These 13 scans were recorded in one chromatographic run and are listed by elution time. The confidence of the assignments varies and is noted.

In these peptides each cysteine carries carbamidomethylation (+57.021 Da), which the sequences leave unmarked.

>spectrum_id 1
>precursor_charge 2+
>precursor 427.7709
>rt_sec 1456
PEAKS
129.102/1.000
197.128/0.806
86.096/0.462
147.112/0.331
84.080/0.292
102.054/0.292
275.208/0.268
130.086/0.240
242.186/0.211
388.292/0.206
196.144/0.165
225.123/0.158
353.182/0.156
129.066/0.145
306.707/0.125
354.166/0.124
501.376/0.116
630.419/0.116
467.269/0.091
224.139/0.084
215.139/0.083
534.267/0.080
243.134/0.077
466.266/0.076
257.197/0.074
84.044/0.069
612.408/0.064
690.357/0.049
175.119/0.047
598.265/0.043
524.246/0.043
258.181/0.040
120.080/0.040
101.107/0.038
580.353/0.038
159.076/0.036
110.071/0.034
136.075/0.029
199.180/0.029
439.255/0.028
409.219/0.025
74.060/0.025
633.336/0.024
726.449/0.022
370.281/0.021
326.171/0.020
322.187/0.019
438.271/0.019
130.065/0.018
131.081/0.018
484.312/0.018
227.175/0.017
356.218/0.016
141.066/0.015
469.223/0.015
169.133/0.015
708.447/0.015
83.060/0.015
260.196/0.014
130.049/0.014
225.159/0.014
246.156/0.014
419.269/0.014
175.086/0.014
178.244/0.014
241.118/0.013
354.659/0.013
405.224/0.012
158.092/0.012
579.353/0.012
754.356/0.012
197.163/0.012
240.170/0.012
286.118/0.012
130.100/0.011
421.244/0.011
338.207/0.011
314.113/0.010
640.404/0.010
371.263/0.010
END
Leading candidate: (-17.03)-QIEILKK - 99%
Mods: cyclisation to pyroglutamate on the N-terminus
Calculated mass: 853.5273 Da
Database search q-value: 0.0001
Observed mass: 853.527 Da
Explained peaks:
147.112 → y1
275.208 → y2
388.292 → y3
501.376 → y4
630.419 → y5
225.123 → b2
354.166 → b3
129.102 → y1-H2O
130.086 → y1-NH3
257.197 → y2-H2O
258.181 → y2-NH3
370.281 → y3-H2O
371.263 → y3-NH3
612.408 → y5-H2O
306.707 → y5-H2O++
84.044 → a1
197.128 → a2
326.171 → a3
199.180 → internal IL-CO
215.139 → internal IE-CO
227.175 → internal IL
242.186 → internal LK
243.134 → internal IE
338.207 → internal IEI-H2O
356.218 → internal IEI
484.312 → internal EILK
84.080 → K-NH3 immonium
86.096 → L/I immonium
101.107 → K immonium
102.054 → E immonium

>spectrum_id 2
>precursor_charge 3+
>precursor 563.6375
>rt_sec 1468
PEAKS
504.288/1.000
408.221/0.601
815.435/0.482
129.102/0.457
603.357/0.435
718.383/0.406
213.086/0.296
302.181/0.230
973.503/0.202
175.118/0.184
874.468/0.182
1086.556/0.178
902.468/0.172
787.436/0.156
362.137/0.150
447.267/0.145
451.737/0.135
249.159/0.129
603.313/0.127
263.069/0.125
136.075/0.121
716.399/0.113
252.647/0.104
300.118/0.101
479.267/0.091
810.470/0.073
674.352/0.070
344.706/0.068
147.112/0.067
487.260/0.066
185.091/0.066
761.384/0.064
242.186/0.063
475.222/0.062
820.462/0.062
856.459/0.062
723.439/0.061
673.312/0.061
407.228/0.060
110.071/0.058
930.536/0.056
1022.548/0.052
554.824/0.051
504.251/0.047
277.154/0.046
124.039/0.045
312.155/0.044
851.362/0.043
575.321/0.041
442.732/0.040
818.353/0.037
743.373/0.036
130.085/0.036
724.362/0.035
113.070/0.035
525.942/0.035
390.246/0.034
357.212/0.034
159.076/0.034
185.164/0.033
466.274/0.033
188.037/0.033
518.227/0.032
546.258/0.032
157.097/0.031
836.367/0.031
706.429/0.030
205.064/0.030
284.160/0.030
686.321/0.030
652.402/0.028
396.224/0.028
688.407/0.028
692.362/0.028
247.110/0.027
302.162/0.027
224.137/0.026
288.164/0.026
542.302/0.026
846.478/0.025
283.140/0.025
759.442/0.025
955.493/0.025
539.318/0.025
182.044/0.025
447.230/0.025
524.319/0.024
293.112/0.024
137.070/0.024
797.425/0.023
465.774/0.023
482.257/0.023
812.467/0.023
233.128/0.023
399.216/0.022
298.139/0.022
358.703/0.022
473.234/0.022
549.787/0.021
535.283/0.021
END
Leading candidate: LKDM(+15.99)VIASPDVGGSKR - 99%
Mods: oxidation on M4
Calculated mass: 1687.8927 Da
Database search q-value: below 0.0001
Observed mass: 1687.891 Da
Explained peaks:
175.118 → y1
390.246 → y3
447.267 → y4
224.137 → y4++
504.288 → y5
252.647 → y5++
603.357 → y6
302.181 → y6++
718.383 → y7
815.435 → y8
408.221 → y8++
902.468 → y9
451.737 → y9++
973.503 → y10
487.260 → y10++
724.362 → y14++
525.942 → y15+++
242.186 → b2
357.212 → b3
504.251 → b4
603.313 → b5
302.162 → b5++
716.399 → b6
358.703 → b6++
787.436 → b7
874.468 → b8
1086.556 → b10
797.425 → y8-H2O
399.216 → y8-H2O++
442.732 → y9-H2O++
955.493 → y10-H2O
535.283 → y11-NH3++
692.362 → y14-CH4SO++
539.318 → b5-CH4SO
652.402 → b6-CH4SO
723.439 → b7-CH4SO
810.470 → b8-CH4SO
856.459 → b8-H2O
1022.548 → b10-CH4SO
575.321 → a5
688.407 → a6
759.442 → a7
846.478 → a8
542.302 → prec-CH4SO+++
129.102 → internal VG-CO
157.097 → internal VG
159.076 → internal AS
185.091 → internal SP
213.086 → internal PD
247.110 → internal M(+15.99)V
263.069 → internal DM(+15.99)
300.118 → internal SPD
312.155 → internal PDV
362.137 → internal DM(+15.99)V
475.222 → internal DM(+15.99)VI

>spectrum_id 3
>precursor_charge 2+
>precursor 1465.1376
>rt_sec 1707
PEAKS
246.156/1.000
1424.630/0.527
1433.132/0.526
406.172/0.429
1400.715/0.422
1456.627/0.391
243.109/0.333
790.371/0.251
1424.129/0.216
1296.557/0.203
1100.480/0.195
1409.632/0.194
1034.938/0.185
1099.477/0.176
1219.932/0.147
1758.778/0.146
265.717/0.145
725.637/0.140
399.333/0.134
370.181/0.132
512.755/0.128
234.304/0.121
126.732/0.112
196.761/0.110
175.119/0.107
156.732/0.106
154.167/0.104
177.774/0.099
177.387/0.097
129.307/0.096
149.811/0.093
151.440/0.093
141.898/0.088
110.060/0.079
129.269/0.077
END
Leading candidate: NQYVEIDHEEGAAIM(+15.99)NGHDEQATDAR - 90%
Mods: oxidation on M15
Calculated mass: 2928.2580 Da
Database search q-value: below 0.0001
Observed mass: 2928.261 Da
Explained peaks:
175.119 → y1
246.156 → y2
790.371 → y7
1099.477 → y10
243.109 → b2
406.172 → b3
1456.627 → b13
1409.632 → y13-CH4SO
1296.557 → b11-H2O
1433.132 → prec-CH4SO++
1100.480 → y10 13C

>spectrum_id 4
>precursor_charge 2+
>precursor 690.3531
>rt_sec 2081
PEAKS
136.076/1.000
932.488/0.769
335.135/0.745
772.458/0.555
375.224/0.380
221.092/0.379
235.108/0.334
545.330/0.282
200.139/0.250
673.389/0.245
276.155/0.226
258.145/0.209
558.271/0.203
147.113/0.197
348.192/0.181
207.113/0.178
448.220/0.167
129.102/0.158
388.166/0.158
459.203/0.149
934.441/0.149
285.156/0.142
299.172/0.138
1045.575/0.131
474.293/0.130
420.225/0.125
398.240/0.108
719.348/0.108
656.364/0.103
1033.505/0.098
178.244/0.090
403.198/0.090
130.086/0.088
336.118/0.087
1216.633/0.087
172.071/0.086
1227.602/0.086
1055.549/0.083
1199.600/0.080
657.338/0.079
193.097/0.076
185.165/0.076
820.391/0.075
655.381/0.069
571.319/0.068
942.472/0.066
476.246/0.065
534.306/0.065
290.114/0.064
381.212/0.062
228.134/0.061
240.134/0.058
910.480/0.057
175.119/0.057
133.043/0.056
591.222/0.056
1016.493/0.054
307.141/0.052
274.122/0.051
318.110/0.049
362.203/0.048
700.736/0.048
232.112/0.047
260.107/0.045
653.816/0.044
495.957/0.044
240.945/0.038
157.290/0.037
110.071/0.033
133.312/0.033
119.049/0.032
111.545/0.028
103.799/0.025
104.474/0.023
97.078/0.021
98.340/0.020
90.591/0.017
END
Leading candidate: YGNLCVQAVVEK - 99%
Mods: only the fixed ones
Calculated mass: 1378.6915 Da
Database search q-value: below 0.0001
Observed mass: 1378.692 Da
Explained peaks:
147.113 → y1
276.155 → y2
375.224 → y3
474.293 → y4
545.330 → y5
673.389 → y6
772.458 → y7
932.488 → y8
1045.575 → y9
1216.633 → y11
221.092 → b2
335.135 → b3
448.220 → b4
129.102 → y1-H2O
130.086 → y1-NH3
258.145 → y2-H2O
655.381 → y6-H2O
656.364 → y6-NH3
1199.600 → y11-NH3
318.110 → b3-NH3
591.222 → b5-NH3
193.097 → a2
307.141 → a3
420.225 → a4
172.071 → internal GN
200.139 → internal NL-CO
228.134 → internal NL
232.112 → internal CV-CO
260.107 → internal CV
274.122 → internal LC
285.156 → internal GNL
299.172 → internal VQA
388.166 → internal NLC
398.240 → internal VQAV
459.203 → internal CVQA
133.043 → C(cam) immonium
136.076 → Y immonium
Likely co-fragmented peptide: AYLVNTGWNGTGK/2 at m/z 690.85, with b2 235.108, b3 348.192, y4 362.203, y5 476.246, y7 719.348, y8 820.391, y9 934.441, y10 1033.505

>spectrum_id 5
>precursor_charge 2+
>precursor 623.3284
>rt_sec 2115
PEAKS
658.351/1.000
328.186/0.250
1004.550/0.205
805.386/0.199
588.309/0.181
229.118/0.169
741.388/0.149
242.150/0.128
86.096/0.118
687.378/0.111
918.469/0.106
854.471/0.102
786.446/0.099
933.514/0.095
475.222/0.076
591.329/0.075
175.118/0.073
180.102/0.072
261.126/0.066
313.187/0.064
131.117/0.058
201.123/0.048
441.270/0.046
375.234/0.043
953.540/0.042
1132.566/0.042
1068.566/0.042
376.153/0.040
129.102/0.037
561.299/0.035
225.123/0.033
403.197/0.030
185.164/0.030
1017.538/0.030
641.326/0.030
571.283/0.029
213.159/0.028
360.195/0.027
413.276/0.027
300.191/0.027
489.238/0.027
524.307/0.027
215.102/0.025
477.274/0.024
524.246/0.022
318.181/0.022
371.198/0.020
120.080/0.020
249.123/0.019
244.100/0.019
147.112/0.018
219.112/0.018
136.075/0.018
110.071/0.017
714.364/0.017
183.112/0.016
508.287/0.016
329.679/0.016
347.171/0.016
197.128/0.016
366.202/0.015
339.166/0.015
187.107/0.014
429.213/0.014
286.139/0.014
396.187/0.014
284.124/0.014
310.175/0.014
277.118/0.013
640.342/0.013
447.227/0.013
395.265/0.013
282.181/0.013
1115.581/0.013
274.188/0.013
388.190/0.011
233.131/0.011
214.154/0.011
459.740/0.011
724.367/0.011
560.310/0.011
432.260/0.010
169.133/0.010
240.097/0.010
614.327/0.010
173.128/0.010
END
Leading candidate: IDVLM(+15.99)PGETVR - 99%
Mods: oxidation on M5
Calculated mass: 1244.6435 Da
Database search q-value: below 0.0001
Observed mass: 1244.642 Da
Explained peaks:
175.118 → y1
274.188 → y2
375.234 → y3
561.299 → y5
658.351 → y6
329.679 → y6++
805.386 → y7
403.197 → y7++
918.469 → y8
459.740 → y8++
1017.538 → y9
1132.566 → y10
229.118 → b2
328.186 → b3
441.270 → b4
588.309 → b5
640.342 → y6-H2O
641.326 → y6-NH3
741.388 → y7-CH4SO
371.198 → y7-CH4SO++
854.471 → y8-CH4SO
953.540 → y9-CH4SO
1068.566 → y10-CH4SO
310.175 → b3-H2O
524.307 → b5-CH4SO
724.367 → b7-H2O
201.123 → a2
300.191 → a3
413.276 → a4
560.310 → a5
591.329 → prec-CH4SO++
614.327 → prec-H2O++
185.164 → internal VL-CO
187.107 → internal DV-CO
213.159 → internal VL
215.102 → internal DV
233.131 → internal LM(+15.99)-CO
261.126 → internal LM(+15.99)
284.124 → internal PGE
360.195 → internal VLM(+15.99)
475.222 → internal DVLM(+15.99)
86.096 → L/I immonium
Likely co-fragmented peptide: LQAFVVPSQTR/2 at m/z 623.35, with b2 242.150, b3 313.187, y6 687.378, y7 786.446, y8 933.514, y9 1004.550

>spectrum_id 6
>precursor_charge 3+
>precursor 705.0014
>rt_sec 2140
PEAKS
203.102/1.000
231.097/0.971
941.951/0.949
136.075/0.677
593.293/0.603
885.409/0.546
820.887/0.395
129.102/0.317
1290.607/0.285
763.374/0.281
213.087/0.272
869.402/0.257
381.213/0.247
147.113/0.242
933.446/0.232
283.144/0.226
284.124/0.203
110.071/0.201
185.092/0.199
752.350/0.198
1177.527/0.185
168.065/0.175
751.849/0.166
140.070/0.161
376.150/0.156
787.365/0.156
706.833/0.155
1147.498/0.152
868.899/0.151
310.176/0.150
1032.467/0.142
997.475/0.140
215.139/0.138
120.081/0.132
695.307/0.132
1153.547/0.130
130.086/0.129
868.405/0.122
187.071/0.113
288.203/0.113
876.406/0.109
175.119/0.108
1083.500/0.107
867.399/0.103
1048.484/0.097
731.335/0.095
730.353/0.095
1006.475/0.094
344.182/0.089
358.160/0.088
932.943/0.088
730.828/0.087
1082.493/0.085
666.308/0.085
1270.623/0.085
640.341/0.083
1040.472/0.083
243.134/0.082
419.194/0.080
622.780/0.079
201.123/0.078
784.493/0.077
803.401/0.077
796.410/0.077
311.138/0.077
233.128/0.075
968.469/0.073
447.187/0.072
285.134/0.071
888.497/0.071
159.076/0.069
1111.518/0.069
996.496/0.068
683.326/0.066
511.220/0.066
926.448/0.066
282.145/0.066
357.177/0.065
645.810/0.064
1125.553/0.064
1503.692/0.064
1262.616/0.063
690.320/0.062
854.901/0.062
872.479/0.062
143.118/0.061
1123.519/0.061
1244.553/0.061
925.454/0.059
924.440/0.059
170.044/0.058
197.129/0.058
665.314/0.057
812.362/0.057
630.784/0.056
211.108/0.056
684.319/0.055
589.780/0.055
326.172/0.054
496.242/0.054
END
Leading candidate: TELEDLSFRYEHPDAYK - 99%
Mods: none
Calculated mass: 2111.9800 Da
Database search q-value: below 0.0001
Observed mass: 2111.982 Da
Explained peaks:
147.113 → y1
310.176 → y2
381.213 → y3
496.242 → y4
593.293 → y5
730.353 → y6
589.780 → y9++
706.833 → y11++
763.374 → y12++
820.887 → y13++
885.409 → y14++
941.951 → y15++
1006.475 → y16++
231.097 → b2
344.182 → b3
129.102 → y1-H2O
130.086 → y1-NH3
876.406 → y14-H2O++
932.943 → y15-H2O++
933.446 → y15-NH3++
997.475 → y16-H2O++
213.087 → b2-H2O
326.172 → b3-H2O
683.326 → b6-H2O
751.849 → b12-H2O++
203.102 → a2
159.076 → internal DA-CO
187.071 → internal DA
201.123 → internal LS
215.139 → internal EL-CO
243.134 → internal EL
284.124 → internal PDA
358.160 → internal LED
447.187 → internal PDAY
110.071 → H immonium
120.081 → F immonium
136.075 → Y immonium
752.350 → b12-H2O++ 13C

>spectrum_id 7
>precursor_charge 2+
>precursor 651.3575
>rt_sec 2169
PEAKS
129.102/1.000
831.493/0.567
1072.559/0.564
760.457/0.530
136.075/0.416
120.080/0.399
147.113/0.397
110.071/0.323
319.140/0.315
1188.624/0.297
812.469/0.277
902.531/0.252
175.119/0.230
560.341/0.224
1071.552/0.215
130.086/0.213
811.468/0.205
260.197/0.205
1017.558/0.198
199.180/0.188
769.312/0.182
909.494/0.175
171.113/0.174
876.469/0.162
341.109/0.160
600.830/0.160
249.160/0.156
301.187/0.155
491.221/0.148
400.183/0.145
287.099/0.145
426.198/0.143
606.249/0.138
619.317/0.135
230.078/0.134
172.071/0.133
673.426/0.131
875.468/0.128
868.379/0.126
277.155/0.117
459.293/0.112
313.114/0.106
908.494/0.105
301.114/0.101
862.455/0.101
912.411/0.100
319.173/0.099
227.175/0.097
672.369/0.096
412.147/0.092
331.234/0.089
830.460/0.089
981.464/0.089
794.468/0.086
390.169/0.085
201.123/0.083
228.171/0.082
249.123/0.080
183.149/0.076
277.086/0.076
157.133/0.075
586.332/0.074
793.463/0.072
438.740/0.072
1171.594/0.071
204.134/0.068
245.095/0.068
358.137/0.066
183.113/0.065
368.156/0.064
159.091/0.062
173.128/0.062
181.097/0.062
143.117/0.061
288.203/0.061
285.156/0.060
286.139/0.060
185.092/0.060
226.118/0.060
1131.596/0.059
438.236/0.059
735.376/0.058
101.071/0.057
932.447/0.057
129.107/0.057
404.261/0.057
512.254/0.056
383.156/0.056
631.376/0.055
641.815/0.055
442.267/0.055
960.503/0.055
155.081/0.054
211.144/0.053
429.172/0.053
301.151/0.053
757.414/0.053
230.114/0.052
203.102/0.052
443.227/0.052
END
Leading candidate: IGNDAASLTQALK - 99%
Mods: none
Calculated mass: 1300.6987 Da
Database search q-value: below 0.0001
Observed mass: 1300.700 Da
Explained peaks:
147.113 → y1
260.197 → y2
331.234 → y3
459.293 → y4
560.341 → y5
673.426 → y6
760.457 → y7
831.493 → y8
902.531 → y9
1017.558 → y10
1131.596 → y11
1188.624 → y12
171.113 → b2
285.156 → b3
400.183 → b4
129.102 → y1-H2O
130.086 → y1-NH3
442.267 → y4-NH3
1171.594 → y12-NH3
383.156 → b4-NH3
143.117 → a2
230.114 → internal AAS
287.099 → internal GND
301.114 → internal NDA
301.151 → internal TQA
358.137 → internal GNDA
101.071 → Q immonium

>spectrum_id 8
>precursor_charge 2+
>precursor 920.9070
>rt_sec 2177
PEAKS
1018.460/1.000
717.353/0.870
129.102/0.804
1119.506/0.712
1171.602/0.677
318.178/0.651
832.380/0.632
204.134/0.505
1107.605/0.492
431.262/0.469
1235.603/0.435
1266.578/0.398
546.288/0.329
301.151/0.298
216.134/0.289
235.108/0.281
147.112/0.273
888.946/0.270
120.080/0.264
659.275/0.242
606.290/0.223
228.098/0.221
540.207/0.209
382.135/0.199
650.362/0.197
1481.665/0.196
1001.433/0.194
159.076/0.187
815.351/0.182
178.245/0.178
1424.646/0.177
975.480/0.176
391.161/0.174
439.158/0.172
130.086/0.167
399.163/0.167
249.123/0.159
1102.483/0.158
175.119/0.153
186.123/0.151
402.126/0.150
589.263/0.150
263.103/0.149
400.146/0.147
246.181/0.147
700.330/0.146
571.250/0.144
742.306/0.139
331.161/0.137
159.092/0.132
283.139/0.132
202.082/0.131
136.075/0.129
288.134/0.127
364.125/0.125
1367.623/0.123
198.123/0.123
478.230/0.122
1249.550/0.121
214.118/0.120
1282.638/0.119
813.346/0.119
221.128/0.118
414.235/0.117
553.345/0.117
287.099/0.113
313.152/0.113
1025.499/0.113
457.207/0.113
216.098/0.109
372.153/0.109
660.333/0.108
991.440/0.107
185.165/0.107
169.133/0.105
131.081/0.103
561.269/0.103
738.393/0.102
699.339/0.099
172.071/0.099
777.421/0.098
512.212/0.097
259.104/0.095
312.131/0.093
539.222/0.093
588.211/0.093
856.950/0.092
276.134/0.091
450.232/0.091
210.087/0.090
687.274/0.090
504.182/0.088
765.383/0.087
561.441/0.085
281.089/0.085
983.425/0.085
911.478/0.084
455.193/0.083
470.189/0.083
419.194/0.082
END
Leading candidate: GTSNGGTFTWDGNDLNGK - 99%
Mods: none
Calculated mass: 1839.8024 Da
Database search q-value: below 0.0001
Observed mass: 1839.799 Da
Explained peaks:
147.112 → y1
204.134 → y2
318.178 → y3
431.262 → y4
546.288 → y5
660.333 → y6
717.353 → y7
832.380 → y8
1018.460 → y9
1119.506 → y10
1266.578 → y11
1367.623 → y12
1424.646 → y13
1481.665 → y14
159.076 → b2
129.102 → y1-H2O
130.086 → y1-NH3
186.123 → y2-H2O
301.151 → y3-NH3
414.235 → y4-NH3
699.339 → y7-H2O
700.330 → y7-NH3
815.351 → y8-NH3
1001.433 → y9-NH3
1102.483 → y10-NH3
1249.550 → y11-NH3
228.098 → b3-H2O
399.163 → b5-H2O
400.146 → b5-NH3
131.081 → a2
172.071 → internal NG
202.082 → internal SN
216.098 → internal GGT
221.128 → internal TF-CO
249.123 → internal TF
259.104 → internal SNG
287.099 → internal DGN
288.134 → internal TW
402.126 → internal DGND
457.207 → internal NDLN
120.080 → F immonium
159.092 → W immonium

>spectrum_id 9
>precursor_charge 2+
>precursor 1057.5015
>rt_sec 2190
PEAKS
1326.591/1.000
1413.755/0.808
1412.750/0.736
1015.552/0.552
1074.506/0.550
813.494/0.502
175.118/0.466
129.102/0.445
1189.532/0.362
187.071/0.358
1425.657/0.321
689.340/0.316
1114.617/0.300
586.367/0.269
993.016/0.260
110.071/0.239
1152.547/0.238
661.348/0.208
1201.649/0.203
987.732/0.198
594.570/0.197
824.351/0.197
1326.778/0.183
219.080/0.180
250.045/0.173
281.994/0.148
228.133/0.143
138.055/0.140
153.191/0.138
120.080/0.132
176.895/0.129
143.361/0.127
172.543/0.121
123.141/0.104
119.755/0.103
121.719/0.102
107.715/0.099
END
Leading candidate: FVTGFHVHDTTAGFVCYR - 90%
Mods: only the fixed ones
Calculated mass: 2112.9840 Da
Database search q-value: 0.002
Observed mass: 2112.988 Da
Explained peaks:
175.118 → y1
1074.506 → y9
1189.532 → y10
1326.591 → y11
1425.657 → y12
689.340 → b6
661.348 → a6
110.071 → H immonium
120.080 → F immonium

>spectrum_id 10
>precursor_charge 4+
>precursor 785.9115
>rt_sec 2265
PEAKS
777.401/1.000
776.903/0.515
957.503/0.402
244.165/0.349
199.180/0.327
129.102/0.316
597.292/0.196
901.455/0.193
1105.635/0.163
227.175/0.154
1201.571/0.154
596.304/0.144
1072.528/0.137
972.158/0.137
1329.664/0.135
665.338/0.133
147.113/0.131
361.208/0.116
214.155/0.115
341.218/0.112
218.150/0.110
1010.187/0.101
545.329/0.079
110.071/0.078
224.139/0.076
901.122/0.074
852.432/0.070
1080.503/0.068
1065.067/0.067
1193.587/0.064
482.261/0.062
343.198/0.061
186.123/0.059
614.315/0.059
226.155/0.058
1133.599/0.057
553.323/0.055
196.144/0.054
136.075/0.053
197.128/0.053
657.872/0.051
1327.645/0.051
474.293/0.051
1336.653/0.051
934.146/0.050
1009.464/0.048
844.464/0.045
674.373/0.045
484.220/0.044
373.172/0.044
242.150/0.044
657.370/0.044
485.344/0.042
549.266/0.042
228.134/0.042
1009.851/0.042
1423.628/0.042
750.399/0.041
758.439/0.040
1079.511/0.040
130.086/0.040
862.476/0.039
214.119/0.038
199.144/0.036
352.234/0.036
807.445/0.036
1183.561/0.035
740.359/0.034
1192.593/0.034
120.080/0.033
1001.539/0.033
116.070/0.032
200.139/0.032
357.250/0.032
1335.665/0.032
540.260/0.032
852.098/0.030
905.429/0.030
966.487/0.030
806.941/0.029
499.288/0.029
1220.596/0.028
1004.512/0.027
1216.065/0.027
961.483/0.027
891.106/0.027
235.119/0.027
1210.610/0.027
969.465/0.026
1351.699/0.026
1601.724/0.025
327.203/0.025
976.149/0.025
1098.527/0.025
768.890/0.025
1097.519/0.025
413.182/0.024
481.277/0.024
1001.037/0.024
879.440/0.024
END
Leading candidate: ILNVFCQHGASTSILADAHPHIGTDKLPK - 99%
Mods: only the fixed ones
Calculated mass: 3139.6237 Da
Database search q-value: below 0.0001
Observed mass: 3139.617 Da
Explained peaks:
147.113 → y1
244.165 → y2
357.250 → y3
485.344 → y4
758.439 → y7
1105.635 → y10
553.323 → y10++
657.370 → y12++
750.399 → y14++
806.941 → y15++
1001.037 → y19++
1065.067 → y21++
1133.599 → y22++
852.098 → y24+++
901.122 → y25+++
934.146 → y26+++
972.158 → y27+++
1009.851 → y28+++
227.175 → b2
341.218 → b3
966.487 → b27+++
129.102 → y1-H2O
130.086 → y1-NH3
226.155 → y2-H2O
199.180 → a2
327.203 → internal LNV
110.071 → H immonium
120.080 → F immonium
657.872 → y12++ 13C
807.445 → y15++ 13C
852.432 → y24+++ 13C
901.455 → y25+++ 13C
1001.539 → y19++ 13C
1010.187 → y28+++ 13C

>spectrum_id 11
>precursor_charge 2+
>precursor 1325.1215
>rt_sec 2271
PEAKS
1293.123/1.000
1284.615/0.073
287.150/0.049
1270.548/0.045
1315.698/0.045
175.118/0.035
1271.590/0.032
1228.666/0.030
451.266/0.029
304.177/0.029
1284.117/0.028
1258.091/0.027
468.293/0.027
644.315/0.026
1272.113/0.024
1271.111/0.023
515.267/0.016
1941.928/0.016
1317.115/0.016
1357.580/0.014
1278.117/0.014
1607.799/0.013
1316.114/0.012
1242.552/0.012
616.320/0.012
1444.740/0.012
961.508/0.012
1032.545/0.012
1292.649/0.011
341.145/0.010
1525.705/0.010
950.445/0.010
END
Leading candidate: FRPNEGNYYESPVATASAYPLM(+15.99)R - 90%
Mods: oxidation on M22
Calculated mass: 2648.2329 Da
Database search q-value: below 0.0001
Protein's organism: Prevotella intermedia
Observed mass: 2648.228 Da
Explained peaks:
175.118 → y1
304.177 → b2
515.267 → b4
644.315 → b5
1270.548 → b10
1357.580 → b11
468.293 → y4-CH4SO
961.508 → y9-CH4SO
1032.545 → y10-CH4SO
1228.666 → y12-CH4SO
1315.698 → y13-CH4SO
1444.740 → y14-CH4SO
1607.799 → y15-CH4SO
1941.928 → y18-CH4SO
287.150 → b2-NH3
616.320 → a5
1242.552 → a10
1293.123 → prec-CH4SO++
1316.114 → prec-H2O++

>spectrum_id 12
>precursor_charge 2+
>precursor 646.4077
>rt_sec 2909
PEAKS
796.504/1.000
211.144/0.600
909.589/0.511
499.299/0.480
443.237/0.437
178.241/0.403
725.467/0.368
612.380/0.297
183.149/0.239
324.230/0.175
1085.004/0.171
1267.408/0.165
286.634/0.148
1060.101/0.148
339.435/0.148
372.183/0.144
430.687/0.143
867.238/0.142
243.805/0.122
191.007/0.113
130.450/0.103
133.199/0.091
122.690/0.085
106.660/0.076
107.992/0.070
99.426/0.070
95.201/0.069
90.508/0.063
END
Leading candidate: ATPLIAILPQVR - 90%
Mods: none
Calculated mass: 1290.8024 Da
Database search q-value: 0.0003
Observed mass: 1290.801 Da
Explained peaks:
499.299 → y4
612.380 → y5
725.467 → y6
796.504 → y7
909.589 → y8
183.149 → internal PL-CO
211.144 → internal PL
324.230 → internal PLI

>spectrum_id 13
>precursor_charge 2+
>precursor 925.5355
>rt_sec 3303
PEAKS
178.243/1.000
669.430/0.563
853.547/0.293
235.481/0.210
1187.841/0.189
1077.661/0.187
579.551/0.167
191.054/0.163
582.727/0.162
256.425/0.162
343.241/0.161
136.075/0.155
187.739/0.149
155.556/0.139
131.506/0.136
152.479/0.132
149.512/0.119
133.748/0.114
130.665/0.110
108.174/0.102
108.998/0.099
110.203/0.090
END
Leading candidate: AVVEDELQLAIPIAGLAK - 60% / none of these - 40%
Observed mass: 1849.056 Da
Explained peaks:
669.430 → y7
853.547 → y9
1077.661 → y11-NH3

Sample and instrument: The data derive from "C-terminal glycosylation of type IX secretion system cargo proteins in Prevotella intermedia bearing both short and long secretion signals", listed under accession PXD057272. This sample is of Prevotella intermedia ATCC 25611 = DSM 20706 origin. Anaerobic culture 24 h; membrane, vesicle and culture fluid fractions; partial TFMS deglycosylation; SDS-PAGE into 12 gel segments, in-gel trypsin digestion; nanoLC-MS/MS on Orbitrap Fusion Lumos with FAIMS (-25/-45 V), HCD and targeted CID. The sample: strain: ATCC 25611; medium: brain-heart infusion and tryptic soy broth with hemin, vitamin K and cysteine; time: 24 h growth. The peptides result from digestion with trypsin. Mass spectrometer used: Orbitrap Fusion Lumos.